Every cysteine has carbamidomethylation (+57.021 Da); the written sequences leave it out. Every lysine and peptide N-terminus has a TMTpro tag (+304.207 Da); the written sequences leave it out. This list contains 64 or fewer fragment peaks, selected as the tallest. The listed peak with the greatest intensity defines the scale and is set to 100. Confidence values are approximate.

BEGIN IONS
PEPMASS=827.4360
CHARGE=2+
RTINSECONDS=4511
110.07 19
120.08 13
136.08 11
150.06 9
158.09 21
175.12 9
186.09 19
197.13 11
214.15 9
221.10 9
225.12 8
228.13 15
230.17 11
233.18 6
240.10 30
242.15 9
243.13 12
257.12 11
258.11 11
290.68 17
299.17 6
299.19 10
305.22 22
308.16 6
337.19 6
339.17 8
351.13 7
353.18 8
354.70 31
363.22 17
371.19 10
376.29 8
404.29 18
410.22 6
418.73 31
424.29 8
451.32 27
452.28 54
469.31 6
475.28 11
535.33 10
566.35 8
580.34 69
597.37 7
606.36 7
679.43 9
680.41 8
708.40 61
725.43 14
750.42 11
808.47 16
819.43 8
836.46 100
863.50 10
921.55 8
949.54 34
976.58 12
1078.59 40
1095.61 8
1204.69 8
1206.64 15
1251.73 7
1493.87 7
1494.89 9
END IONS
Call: FQQQLEQLNAM
Probability: 99%
Modifications: only the fixed ones; Chemical formula: C66[13C]7H117N17[15N]2O22S; Theoretical neutral mass: 1652.8517 Da; Error: +3.5 ppm; Bond coverage: 9 of 10; From protein: Ubiquilin-2 (UBQLN2, Q9UHD9); Measured neutral mass: 1652.857 Da; Cleavage: one end was not made by the enzyme; Order not fixed by the main ion series: L8-N9
Peak annotations:
- Imm-F, 120.08
- y1, 150.06
- int. NA-CO, 158.09
- int. NA, 186.09
- int. QL-CO, 214.15
- y2, 221.10
- int. LE-H2O, 225.12
- int. LN, 228.13
- int. EQ-H2O, 240.10
- int. QL, 242.15
- int. LE, 243.13
- int. QQ, 257.12
- int. EQ, 258.11
- int. LNA, 299.17
- intact tag, 305.22
- int. QLE-H2O, 353.18
- int. QLE, 371.19
- a1, 424.29
- b1, 452.28
- b2, 580.34
- a3, 680.41
- b3, 708.40
- a4, 808.47
- b4-NH3, 819.43
- b4, 836.46
- a5, 921.55
- b5, 949.54
- b6, 1078.59
- b7, 1206.64

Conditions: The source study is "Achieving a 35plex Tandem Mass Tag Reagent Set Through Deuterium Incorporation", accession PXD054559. The sample comes from Homo sapiens. Experimental condition: material: cells. Protease used: trypsin. Fragmented by HCD.